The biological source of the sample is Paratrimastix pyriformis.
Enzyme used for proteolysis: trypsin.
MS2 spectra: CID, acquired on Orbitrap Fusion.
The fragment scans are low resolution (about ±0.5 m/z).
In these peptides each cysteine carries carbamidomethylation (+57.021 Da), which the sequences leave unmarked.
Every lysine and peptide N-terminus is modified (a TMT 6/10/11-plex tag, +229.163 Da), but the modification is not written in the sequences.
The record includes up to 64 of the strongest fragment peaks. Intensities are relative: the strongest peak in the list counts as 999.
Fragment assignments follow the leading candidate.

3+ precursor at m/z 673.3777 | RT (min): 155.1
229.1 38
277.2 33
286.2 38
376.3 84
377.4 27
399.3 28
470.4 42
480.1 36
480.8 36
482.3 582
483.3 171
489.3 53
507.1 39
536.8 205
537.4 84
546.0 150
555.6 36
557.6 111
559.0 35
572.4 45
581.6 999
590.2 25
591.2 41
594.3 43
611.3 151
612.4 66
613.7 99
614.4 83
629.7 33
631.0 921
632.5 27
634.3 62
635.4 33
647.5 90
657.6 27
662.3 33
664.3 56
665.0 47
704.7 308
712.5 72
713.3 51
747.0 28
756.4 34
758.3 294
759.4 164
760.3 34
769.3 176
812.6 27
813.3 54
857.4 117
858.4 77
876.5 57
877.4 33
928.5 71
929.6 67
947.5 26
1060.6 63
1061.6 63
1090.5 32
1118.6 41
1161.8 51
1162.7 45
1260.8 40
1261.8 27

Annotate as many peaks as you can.
482.3 y_4, 483.3 y_4+i, 536.8 b_8-H2O^2, 546.0 b_8^2, 581.6 b_9^2, 594.3 y_5-NH3, 611.3 y_5, 612.4 y_5+i, 614.4 b_4-H2O, 631.0 b_10^2, 704.7 b_11^2, 758.3 y_6, 759.4 y_6+i, 769.3 b_12^2, 857.4 y_7, 876.5 b_6, 877.4 b_6+i, 928.5 y_8, 1090.5 b_8

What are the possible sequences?
AFLADETLAVFEPPLR
Confidence: almost certain, 99%
Not ruled out: none found